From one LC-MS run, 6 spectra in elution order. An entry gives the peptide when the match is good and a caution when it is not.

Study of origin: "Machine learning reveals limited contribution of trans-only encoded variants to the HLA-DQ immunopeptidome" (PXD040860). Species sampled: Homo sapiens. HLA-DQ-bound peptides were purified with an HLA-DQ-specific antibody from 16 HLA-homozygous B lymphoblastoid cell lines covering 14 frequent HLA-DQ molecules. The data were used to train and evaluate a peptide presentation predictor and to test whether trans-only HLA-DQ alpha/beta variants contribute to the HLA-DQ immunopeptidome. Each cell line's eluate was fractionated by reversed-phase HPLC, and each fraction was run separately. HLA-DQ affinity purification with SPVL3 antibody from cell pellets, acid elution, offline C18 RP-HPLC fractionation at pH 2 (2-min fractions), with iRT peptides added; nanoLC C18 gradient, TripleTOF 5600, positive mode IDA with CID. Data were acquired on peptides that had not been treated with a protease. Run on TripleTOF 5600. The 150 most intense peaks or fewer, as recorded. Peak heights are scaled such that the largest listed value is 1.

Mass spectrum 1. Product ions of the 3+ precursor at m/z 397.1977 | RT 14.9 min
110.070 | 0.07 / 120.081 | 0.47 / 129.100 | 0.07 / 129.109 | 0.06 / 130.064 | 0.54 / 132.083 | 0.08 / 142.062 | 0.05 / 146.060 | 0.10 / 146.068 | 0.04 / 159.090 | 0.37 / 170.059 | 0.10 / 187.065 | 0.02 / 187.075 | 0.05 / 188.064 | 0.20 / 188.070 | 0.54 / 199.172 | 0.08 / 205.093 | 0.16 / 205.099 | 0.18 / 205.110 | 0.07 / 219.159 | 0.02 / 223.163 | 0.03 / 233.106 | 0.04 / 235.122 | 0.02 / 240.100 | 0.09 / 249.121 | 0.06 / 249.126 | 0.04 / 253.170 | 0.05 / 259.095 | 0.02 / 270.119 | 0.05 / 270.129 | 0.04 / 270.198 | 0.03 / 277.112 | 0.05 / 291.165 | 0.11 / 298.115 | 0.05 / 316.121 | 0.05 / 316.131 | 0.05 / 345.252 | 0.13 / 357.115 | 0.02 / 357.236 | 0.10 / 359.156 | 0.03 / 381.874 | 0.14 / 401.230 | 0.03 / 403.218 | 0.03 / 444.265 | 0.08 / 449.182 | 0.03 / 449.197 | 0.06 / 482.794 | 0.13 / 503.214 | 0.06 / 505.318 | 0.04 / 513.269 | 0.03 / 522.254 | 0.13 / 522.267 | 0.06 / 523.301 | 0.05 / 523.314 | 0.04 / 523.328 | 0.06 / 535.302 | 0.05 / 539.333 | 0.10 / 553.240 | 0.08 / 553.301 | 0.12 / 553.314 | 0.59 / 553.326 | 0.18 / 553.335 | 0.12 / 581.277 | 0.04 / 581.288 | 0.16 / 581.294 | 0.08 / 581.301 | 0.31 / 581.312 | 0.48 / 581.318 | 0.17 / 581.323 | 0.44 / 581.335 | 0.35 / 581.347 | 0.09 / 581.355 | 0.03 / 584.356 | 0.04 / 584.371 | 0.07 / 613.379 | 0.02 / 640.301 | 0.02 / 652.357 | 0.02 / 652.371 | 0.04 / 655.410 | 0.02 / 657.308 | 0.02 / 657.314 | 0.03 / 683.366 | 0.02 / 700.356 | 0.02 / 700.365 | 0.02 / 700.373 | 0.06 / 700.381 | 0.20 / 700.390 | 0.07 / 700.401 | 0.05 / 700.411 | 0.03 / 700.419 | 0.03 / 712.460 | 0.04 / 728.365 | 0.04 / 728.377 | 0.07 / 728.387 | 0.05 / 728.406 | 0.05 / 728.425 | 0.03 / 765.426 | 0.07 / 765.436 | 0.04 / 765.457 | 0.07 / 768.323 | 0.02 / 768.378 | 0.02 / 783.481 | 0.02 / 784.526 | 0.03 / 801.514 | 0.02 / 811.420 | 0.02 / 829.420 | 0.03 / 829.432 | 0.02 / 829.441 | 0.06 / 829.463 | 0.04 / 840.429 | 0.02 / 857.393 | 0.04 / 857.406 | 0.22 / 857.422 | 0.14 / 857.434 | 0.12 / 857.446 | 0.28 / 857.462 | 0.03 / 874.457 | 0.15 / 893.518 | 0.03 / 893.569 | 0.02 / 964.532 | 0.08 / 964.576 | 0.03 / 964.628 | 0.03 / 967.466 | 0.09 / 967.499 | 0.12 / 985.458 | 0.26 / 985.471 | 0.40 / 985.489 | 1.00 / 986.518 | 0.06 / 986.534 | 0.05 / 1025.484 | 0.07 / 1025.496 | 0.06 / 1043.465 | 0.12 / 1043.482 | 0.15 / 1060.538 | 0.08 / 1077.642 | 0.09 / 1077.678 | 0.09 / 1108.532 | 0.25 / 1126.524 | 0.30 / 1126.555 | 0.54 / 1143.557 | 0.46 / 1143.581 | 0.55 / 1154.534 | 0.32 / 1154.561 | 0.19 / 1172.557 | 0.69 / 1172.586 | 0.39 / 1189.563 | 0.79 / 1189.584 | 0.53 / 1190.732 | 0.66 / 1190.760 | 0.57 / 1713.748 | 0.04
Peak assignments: -
Shortlist: none found

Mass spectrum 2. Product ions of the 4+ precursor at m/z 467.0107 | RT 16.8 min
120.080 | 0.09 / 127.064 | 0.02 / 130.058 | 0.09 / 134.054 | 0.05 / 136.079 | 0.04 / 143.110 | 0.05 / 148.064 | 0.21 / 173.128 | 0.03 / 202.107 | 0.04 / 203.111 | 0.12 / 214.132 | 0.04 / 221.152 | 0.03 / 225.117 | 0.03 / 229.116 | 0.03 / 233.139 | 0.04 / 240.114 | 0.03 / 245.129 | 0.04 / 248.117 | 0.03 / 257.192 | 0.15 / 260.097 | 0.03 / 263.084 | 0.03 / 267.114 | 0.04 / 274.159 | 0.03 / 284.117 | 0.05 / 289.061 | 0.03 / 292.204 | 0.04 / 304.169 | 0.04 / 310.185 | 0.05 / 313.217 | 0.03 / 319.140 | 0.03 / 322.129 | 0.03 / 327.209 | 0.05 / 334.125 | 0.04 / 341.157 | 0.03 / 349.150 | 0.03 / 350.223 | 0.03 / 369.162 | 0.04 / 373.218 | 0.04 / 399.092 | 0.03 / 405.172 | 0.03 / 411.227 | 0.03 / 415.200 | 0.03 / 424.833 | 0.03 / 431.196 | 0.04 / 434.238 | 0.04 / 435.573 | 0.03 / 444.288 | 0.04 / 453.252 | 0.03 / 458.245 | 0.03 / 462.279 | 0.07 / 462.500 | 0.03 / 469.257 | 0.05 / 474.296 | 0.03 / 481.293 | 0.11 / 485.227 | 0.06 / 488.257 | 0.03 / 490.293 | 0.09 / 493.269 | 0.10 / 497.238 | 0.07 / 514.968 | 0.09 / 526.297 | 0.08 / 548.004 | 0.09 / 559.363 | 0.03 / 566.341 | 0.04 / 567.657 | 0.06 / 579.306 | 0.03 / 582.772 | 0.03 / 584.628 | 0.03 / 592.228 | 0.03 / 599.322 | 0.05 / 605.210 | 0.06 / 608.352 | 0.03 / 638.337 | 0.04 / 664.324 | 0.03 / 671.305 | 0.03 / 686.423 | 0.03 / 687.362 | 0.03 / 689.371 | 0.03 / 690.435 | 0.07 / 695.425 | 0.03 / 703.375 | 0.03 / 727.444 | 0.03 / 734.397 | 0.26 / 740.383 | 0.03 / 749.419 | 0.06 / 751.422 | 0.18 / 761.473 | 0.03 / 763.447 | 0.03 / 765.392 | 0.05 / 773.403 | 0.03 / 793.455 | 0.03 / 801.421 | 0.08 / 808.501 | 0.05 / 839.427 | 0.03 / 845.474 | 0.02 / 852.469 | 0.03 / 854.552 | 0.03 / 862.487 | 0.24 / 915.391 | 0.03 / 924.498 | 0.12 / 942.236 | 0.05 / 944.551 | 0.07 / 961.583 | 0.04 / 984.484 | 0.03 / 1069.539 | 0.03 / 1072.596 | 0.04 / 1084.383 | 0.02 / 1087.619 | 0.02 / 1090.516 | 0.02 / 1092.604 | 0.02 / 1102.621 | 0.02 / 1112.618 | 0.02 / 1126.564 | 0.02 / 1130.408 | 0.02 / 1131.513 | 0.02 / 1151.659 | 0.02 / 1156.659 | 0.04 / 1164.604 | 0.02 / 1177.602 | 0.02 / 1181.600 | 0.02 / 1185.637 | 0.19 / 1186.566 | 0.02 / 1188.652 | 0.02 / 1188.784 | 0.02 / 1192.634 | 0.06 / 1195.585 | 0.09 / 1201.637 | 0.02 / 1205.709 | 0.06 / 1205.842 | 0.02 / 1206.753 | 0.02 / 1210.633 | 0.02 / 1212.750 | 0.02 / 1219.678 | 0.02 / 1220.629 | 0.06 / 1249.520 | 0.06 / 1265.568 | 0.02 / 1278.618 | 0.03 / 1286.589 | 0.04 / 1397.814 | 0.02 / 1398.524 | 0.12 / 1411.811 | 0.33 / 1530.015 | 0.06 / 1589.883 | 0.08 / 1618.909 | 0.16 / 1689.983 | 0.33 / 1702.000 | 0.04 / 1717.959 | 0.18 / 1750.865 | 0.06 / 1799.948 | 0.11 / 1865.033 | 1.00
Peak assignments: 120.080 [imm F]; 136.079 [imm Y]; 148.064 [y1]; 229.116 [y2-H2O]; 310.185 [b3-NH3]; 327.209 [b3]; 462.279 [a4]; 462.500 [precursor-H2O^4]; 481.293 [b8^2]; 490.293 [b4]; 493.269 [y9-H2O^2]; 584.628 [y15^3]; 734.397 [b6]; 801.421 [b14-NH3^2]; 839.427 [y14-NH3^2]; 845.474 [b7-NH3]; 862.487 [b7]; 944.551 [b8-NH3]; 961.583 [b8]; 1188.652 [b10]; 1618.909 [b14]; 1689.983 [a15]; 1717.959 [b15]; 1865.033 [precursor]
Shortlist:
- IGRYPFKVLNKNGMVE: 0.90
Share of listed intensity explained: 37% | Cleavages seen: 9 of 15 | Species: Homo sapiens | Residues whose order the peaks leave open: G2-R3, P5-F6, L9-N10, K11-M14

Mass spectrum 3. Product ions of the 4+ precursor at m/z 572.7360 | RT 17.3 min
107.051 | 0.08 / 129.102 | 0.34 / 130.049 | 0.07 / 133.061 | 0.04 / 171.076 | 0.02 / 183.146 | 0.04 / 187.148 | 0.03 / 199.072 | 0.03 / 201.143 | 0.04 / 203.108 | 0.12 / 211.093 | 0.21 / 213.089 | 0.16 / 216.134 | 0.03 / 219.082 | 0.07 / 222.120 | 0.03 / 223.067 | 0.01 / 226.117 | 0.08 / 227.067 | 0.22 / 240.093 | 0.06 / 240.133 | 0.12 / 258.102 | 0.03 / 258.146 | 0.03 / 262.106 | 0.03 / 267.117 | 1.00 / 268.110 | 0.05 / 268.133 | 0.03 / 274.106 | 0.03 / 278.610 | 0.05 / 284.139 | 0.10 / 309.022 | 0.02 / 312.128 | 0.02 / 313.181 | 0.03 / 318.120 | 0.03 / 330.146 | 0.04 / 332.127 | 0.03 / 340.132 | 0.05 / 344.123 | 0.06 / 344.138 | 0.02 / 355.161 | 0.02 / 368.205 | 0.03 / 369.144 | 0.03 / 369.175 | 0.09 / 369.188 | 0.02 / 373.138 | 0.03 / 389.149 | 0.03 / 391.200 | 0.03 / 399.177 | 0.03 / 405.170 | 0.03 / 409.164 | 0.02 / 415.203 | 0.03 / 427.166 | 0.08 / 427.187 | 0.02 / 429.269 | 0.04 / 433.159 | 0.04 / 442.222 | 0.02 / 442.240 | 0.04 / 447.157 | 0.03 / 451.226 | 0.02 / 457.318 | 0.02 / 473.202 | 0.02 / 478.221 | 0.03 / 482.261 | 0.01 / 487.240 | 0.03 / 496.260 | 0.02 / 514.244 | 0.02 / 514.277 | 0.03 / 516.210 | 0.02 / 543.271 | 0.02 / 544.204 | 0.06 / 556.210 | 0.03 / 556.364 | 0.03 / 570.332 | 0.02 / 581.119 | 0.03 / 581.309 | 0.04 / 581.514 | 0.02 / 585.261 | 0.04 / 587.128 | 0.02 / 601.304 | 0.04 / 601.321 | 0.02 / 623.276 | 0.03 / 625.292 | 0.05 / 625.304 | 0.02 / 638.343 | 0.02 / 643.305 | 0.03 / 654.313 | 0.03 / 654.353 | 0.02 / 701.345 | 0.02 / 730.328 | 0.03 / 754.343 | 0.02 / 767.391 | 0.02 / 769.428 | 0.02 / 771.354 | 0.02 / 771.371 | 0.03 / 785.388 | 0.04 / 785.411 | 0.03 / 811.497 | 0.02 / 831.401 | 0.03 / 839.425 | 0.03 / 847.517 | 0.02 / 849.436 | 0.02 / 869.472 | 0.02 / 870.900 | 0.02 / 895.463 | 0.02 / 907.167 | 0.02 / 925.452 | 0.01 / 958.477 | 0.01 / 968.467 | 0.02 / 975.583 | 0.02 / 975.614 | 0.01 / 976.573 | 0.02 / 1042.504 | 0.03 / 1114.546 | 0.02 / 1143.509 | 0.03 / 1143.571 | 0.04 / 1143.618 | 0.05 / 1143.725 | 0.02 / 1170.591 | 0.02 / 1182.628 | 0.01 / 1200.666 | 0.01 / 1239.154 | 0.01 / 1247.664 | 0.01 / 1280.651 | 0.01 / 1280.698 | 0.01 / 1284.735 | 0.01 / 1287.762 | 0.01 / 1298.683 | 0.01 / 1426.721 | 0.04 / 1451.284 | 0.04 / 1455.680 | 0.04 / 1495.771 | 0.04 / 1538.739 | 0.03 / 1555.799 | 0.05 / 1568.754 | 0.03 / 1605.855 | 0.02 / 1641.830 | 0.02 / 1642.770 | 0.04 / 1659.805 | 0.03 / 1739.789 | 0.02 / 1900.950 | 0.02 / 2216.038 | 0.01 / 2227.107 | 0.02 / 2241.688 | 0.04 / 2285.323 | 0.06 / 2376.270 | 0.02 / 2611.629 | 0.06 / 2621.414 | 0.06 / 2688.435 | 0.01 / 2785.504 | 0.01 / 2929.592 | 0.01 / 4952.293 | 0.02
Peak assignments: -
Shortlist: not identified

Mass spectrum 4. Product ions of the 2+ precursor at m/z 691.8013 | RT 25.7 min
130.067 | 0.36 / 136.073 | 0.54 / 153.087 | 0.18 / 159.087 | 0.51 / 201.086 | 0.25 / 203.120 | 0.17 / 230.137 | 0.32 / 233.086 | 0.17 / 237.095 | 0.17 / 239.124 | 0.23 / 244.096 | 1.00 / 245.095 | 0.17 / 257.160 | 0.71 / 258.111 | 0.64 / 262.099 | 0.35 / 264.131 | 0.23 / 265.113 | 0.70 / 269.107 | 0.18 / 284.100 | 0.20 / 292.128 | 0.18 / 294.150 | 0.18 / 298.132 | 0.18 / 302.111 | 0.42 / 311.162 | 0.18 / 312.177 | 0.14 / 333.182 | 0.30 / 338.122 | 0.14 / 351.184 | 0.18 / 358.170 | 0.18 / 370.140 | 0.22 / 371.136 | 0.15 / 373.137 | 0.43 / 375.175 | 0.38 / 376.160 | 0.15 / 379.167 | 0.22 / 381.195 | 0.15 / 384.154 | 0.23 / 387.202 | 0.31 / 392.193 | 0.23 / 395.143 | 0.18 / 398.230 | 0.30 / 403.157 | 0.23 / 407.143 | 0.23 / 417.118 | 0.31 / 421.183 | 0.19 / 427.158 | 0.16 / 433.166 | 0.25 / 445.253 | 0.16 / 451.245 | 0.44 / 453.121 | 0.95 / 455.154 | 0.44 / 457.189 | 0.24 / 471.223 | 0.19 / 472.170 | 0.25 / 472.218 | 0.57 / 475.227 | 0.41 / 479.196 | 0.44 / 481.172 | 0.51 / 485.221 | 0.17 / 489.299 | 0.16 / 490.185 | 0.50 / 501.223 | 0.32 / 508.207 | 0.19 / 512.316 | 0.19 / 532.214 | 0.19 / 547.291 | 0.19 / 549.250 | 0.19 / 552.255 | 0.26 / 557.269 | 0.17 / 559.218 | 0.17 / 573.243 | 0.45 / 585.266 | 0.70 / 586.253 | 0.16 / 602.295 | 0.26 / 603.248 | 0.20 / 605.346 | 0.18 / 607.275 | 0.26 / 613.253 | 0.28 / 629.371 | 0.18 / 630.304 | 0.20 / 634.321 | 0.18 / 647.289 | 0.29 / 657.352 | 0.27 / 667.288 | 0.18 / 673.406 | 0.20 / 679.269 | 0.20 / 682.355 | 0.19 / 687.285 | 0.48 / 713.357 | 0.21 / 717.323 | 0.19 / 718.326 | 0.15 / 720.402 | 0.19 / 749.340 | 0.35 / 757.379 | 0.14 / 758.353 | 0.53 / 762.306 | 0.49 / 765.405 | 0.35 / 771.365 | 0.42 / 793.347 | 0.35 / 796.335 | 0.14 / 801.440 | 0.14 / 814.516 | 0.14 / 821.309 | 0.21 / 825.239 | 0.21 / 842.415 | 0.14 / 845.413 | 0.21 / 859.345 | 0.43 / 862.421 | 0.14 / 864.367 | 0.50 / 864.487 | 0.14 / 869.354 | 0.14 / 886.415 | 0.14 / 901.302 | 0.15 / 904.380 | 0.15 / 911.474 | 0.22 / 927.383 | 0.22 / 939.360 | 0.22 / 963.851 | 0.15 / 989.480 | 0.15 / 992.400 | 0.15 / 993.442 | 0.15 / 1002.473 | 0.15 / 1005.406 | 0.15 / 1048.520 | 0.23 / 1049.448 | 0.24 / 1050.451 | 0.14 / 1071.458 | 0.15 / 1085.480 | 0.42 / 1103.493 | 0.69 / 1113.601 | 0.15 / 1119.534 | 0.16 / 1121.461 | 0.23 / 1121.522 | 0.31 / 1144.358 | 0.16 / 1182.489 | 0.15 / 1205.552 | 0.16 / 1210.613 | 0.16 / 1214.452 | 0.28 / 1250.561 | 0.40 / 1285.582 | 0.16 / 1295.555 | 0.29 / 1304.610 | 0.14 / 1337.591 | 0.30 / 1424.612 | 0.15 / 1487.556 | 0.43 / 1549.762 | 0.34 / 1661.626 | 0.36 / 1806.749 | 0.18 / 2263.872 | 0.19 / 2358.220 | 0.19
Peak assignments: -
Shortlist: no reliable match

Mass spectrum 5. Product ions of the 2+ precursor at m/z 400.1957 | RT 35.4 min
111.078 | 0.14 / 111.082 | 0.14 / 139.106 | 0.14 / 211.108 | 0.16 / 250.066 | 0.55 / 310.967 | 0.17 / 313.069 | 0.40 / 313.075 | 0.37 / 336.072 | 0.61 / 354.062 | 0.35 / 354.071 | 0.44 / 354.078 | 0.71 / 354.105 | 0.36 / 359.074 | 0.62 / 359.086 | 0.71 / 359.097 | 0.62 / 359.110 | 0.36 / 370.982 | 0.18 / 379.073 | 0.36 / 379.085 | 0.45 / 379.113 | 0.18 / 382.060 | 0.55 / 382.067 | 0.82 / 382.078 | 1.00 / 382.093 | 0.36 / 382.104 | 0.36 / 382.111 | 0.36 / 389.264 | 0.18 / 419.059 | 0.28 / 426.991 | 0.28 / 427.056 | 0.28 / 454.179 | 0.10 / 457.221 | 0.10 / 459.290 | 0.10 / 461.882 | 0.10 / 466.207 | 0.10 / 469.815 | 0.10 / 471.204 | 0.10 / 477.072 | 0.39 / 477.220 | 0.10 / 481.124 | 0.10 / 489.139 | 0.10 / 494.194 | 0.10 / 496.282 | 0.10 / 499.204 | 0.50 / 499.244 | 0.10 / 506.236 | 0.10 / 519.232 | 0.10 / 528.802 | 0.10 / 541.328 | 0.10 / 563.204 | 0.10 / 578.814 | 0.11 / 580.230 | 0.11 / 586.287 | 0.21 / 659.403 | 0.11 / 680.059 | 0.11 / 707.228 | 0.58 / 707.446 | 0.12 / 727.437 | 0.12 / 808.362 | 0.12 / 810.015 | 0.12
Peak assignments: -
Shortlist: no reliable match

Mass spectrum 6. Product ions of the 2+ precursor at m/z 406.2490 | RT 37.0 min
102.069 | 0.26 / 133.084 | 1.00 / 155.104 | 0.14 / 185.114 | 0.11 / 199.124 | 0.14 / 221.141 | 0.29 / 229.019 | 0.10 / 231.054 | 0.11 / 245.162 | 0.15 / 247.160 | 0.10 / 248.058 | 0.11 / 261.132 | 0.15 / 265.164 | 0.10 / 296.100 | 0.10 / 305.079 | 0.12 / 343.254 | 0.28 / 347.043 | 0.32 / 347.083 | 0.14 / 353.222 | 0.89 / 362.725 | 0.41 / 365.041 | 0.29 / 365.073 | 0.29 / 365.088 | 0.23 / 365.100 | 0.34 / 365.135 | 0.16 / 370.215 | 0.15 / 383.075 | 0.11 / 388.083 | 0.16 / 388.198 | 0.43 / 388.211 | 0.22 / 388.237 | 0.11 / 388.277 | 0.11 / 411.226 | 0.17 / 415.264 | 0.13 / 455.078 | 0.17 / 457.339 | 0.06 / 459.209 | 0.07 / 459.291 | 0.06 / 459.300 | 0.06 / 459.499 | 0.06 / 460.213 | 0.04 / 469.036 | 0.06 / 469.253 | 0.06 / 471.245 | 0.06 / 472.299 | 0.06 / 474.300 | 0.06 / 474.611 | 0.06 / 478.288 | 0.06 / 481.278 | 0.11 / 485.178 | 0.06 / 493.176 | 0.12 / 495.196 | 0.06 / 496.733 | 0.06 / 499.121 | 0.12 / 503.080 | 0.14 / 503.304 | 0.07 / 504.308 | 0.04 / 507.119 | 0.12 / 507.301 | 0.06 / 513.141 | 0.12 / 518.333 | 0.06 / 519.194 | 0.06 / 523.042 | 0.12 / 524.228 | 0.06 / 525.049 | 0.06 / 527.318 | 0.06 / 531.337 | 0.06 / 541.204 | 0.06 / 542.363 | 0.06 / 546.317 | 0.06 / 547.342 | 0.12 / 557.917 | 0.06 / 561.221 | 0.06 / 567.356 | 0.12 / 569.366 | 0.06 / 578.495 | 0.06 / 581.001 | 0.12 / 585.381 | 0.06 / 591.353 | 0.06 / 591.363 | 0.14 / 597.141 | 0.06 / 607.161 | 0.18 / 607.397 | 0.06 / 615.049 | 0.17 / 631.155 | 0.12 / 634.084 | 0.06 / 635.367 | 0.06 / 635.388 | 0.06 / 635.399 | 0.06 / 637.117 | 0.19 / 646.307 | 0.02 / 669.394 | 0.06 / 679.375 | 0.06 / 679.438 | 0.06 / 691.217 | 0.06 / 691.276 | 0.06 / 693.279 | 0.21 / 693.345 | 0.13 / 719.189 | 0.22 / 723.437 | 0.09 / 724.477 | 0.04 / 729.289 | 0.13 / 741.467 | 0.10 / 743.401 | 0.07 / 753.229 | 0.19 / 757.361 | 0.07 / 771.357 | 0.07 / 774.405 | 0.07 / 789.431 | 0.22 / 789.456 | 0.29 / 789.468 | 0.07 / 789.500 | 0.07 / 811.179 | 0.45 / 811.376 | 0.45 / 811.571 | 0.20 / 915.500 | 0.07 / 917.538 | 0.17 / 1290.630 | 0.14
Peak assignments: -
Shortlist: unidentified